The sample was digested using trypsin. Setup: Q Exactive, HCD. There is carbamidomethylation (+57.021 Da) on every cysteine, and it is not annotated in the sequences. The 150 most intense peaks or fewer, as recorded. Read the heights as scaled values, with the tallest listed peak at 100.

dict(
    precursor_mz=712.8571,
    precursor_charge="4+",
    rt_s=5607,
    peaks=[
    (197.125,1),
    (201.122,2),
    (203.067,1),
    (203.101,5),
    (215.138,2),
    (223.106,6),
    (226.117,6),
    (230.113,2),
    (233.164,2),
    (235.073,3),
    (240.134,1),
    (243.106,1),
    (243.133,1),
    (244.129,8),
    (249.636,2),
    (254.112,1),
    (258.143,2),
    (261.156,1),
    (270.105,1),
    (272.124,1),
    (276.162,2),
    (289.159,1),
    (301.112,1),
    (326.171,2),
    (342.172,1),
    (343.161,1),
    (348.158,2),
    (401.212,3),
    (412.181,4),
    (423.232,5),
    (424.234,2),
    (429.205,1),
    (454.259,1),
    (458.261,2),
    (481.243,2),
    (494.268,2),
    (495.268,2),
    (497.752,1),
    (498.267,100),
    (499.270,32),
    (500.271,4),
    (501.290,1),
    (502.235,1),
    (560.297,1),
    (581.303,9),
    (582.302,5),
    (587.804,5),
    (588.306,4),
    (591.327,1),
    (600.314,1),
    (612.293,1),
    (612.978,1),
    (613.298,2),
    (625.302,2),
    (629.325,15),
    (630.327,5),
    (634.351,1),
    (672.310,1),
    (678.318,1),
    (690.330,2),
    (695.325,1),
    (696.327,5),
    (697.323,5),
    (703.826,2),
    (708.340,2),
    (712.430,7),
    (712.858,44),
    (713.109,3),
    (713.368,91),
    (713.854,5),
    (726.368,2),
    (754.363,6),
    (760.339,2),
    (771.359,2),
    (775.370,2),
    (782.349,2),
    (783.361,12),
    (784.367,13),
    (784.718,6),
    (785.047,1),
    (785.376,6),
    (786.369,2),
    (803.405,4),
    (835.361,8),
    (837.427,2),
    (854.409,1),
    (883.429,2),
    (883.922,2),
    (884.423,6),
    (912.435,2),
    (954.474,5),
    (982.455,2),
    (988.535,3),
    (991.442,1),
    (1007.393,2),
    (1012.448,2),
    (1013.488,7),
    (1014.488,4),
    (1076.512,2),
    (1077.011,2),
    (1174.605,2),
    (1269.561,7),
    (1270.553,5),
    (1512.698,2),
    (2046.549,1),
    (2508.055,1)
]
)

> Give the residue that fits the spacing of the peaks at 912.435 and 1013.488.
The two peaks differ by 101.053; this matches threonine (T), residue mass 101.048.

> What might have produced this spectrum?
#1 SLKEGNPIDKPIYNHETGELDPPER (0.99)

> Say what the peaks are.
201.122: b2 | 215.138: internal EL-CO | 243.133: internal EL | 244.129: internal DK | 249.636: y4^2 | 258.143: b5^2 | 301.112: internal EGN | 326.171: internal PID | 401.212: y3 | 429.205: internal KEGN | 458.261: b4 | 481.243: y4-NH3 | 498.267: y4 | 499.270: y4 isotope | 500.271: y4 2nd isotope | 581.303: b11-H2O^2 | 612.293: b6-NH3 | 613.298: y5 | 625.302: internal PIYNH | 629.325: b6 | 630.327: b6 isotope | 697.323: y12^2 | 708.340: b19^3 | 712.858: prec^4 | 713.109: prec^4 isotope | 726.368: b7 | 883.429: y23^3 | 883.922: y15^2 | 912.435: y8 | 954.474: b9 | 1013.488: y9 | 1014.488: y9 isotope

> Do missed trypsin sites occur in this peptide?
Missed after K3; count 1.

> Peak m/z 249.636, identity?
Peak m/z 249.636 -> y4^2: the last 4 residues (PPER), charge 2+.